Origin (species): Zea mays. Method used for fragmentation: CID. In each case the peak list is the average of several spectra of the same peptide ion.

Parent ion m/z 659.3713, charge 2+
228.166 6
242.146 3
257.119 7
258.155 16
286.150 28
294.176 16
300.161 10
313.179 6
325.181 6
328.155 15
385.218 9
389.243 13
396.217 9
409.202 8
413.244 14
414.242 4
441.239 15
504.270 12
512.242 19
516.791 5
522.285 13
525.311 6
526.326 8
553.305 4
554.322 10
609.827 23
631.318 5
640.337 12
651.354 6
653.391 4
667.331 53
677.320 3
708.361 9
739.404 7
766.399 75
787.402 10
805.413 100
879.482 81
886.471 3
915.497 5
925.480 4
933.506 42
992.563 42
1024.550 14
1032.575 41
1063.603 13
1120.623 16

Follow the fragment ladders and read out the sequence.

The precursor sits at m/z 659.3713 with charge 2+, so the neutral mass is 1316.728 Da.

y ladder as read from the C-terminus, with water plus a proton (19.018) as the base:
y2 294.176: +275.158 = a gap (could be F + K, in either order)
y3 409.202: +115.026 = D
y4 522.285: +113.083 = L/I
y5 708.361: +186.076 = W
y6 805.413: +97.052 = P
y7 933.506: +128.093 = K
y8 1032.575: +99.069 = V
What remains between the final y ion and the whole peptide (MH+)? 285.16 = a gap (could be E + R, or V + W, in either order)

b ions in order from the N-terminus, measured from a proton (1.007):
b2 286.150: +285.143 = a gap (could be E + R, or V + W, in either order)
b3 385.218: +99.068 = V
b ion 1024.550: +639.332 = a gap, left open
Difference between MH+ less water and the last b ion: 275.17 = a gap (could be F + K, in either order)

From these steps alone: <gap 285.143>VKPWLD<gap 275.158>. L = Leu or Ile.

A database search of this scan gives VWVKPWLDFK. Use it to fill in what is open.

285.143 Da is VW, whose residues add up to 285.148.
275.158 Da is FK, whose residues add up to 275.163.
Peptide mass: 1316.728 Da (calculated).

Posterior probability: 99%
Identified fragments: 805.413 is y6, 933.506 is y7, 1032.575 is y8, 286.150 is b2, 609.827 is y9^2, 512.242 is internal PWLD, 294.176 is y2, 258.155 is a2, 1024.550 is b8, 522.285 is y4, 504.270 is y4-H2O, 300.161 is internal WL, 787.402 is y6-H2O, 708.361 is y5, 385.218 is b3, 409.202 is y3, 228.166 is internal VK, 525.311 is internal KPWL, 915.497 is y7-H2O, 516.791 is y8^2, 414.242 is internal WVK